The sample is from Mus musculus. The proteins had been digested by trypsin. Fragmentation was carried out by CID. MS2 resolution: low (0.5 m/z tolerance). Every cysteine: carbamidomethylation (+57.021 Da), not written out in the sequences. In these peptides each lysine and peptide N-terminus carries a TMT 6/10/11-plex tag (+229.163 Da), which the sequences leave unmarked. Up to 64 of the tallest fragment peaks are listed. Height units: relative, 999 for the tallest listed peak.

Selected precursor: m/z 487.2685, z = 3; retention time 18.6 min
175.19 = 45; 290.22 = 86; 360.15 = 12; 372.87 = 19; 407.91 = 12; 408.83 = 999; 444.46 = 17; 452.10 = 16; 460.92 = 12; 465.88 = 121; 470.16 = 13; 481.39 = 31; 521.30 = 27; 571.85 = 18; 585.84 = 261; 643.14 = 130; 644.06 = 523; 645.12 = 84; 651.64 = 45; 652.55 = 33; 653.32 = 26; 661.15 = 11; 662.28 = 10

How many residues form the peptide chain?
Peptide length = 9 residues.

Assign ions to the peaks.
175.19: y1, 290.22: y2, 408.83: b3²⁺, 521.30: b6²⁺, 585.84: b7²⁺, 643.14: b8²⁺, 481.39: precursor-H2O³⁺

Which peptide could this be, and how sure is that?
NKDPGAEDR
ID confidence: 0.98
Could also be: -